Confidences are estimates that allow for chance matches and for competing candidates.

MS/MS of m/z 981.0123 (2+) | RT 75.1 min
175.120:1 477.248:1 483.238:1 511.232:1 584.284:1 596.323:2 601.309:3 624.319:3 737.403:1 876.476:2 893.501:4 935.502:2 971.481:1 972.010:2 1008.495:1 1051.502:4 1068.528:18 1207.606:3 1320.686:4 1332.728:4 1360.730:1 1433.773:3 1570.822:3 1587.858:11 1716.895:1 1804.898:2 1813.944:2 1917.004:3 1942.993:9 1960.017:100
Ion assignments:
m/z 175.120: y1 +R
m/z 601.309: y7
m/z 971.481: y10 +PC(+57.02)L
m/z 1068.528: y11 +P
m/z 1587.858: y15
m/z 1716.895: y16 +E
m/z 1813.944: y17 +P
m/z 511.232: b4
m/z 624.319: b5 +L
m/z 737.403: b6 +L
m/z 893.501: b7 +R
m/z 1360.730: b11
m/z 584.284: y7-NH3
m/z 1051.502: y11-NH3
m/z 1207.606: y12-NH3
m/z 1320.686: y13-NH3
m/z 1433.773: y14-NH3
m/z 1570.822: y15-NH3
m/z 876.476: b7-NH3
m/z 483.238: a4
m/z 596.323: a5
m/z 1332.728: a11
m/z 972.010: precursor-H2O^2+
m/z 477.248: PEHL internal
Potential peptides:
#1 FPEHLLRPPC(+57.02)LPGGGTGR (99%)
Modifications: carbamidomethylation on C10
Formula: C87H137N27O23S
Intensity explained: 40%
Protein: Uncharacterized protein (g.14010, A0A1B6GST4)
Position in protein: 43-60

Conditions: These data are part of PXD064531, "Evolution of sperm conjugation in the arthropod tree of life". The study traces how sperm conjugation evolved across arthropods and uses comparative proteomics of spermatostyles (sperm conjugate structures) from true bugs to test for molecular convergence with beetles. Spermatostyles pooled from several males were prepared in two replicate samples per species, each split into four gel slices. Experimental condition: organism: Cuerna striata; material: spermatostyles (pooled from several males); extract: SDS-PAGE gel slice, in-gel tryptic digest; fraction: gel slice 4. Protease: trypsin. Spectra from Orbitrap Fusion Lumos.